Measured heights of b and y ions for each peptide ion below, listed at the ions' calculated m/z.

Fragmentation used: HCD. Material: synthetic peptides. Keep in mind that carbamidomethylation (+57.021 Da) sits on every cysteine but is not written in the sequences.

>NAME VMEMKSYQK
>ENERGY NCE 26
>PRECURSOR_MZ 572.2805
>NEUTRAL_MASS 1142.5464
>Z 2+
	(1044.485 19) (y8)
	(997.448 12) (b8)
	(913.445 100) (y7)
	(784.402 38) (y6)
	(653.362 25) (y5)
	(525.267 19) (y4)
	(522.746 81) (y8++)
	(457.226 25) (y7++)
	(360.159 25) (b3)
	(231.116 38) (b2)
	(147.113 19) (y1)
//

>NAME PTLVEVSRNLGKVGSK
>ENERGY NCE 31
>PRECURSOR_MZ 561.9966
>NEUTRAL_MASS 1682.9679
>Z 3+
	(802.478 1) (y8)
	(793.965 79) (y15++)
	(769.438 1) (b15++)
	(743.441 100) (y14++)
	(726.403 1) (b7)
	(725.922 2) (b14++)
	(697.412 2) (b13++)
	(686.899 67) (y13++)
	(647.878 1) (b12++)
	(639.371 1) (b6)
	(637.365 44) (y12++)
	(575.351 5) (y6)
	(572.844 16) (y11++)
	(555.319 2) (b10++)
	(540.303 2) (b5)
	(523.309 6) (y10++)
	(498.777 2) (b9++)
	(441.756 1) (b8++)
	(411.260 5) (b4)
	(390.235 10) (y4)
	(312.192 12) (b3)
	(291.166 14) (y3)
	(234.145 4) (y2)
	(199.108 38) (b2)
	(147.113 13) (y1)
//

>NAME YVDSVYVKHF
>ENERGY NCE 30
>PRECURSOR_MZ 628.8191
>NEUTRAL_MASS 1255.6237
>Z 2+
	(1093.568 9) (y9)
	(994.499 90) (y8)
	(879.472 21) (y7)
	(792.440 12) (y6)
	(693.372 45) (y5)
	(564.266 15) (b5)
	(547.287 14) (y9++)
	(530.309 14) (y4)
	(497.753 19) (y8++)
	(465.198 28) (b4)
	(440.240 4) (y7++)
	(431.240 29) (y3)
	(378.166 28) (b3)
	(303.145 56) (y2)
	(263.139 100) (b2)
	(166.086 39) (y1)
//